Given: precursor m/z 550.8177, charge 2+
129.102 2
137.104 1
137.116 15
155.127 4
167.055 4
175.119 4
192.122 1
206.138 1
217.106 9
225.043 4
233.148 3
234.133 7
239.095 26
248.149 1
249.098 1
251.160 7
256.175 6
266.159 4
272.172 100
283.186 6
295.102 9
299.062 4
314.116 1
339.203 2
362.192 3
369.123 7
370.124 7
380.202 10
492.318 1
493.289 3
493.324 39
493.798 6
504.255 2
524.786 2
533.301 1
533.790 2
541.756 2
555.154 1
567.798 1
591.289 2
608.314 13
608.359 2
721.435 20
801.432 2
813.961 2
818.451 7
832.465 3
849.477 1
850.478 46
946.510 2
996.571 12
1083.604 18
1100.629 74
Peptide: NK[+8.0142]ELDR[+10.0083]ATK[+8.0142]
Match probability: 0.65
Other candidates: NK[+8.0142]EDLR[+10.0083]ATK[+8.0142], probability 0.10
The order of two neighbouring residues is in doubt.
Precursor neutral mass: 1099.621 Da
Ions assigned (first sequence):
* 137.116 = y1-H2O
* 155.127 = y1
* 233.148 = b2-H2O
* 234.133 = b2-NH3
* 251.160 = b2
* 256.175 = y2
* 339.203 = R[+10.0083]AT internal
* 362.192 = b3-H2O
* 380.202 = b3
* 493.289 = b4
* 493.324 = y4
* 493.798 = y8²⁺
* 591.289 = b5-NH3
* 608.314 = b5
* 721.435 = y6
* 832.465 = y7-H2O
* 850.478 = y7
* 946.510 = b8
* 1100.629 = prec

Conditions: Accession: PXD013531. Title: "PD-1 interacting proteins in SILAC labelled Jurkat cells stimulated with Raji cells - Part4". The sample was prepared from Homo sapiens. Experimental condition: strain: Jurkat T cells with heavy-labelled Raji B cells; material: PD-1-OST affinity-purified complexes from cell lysate; extract: Strep-Tactin affinity purification. Digestion protease: trypsin. Instrument = Orbitrap Fusion Lumos. The software merged each recognised isotope cluster into one peak at charge 1.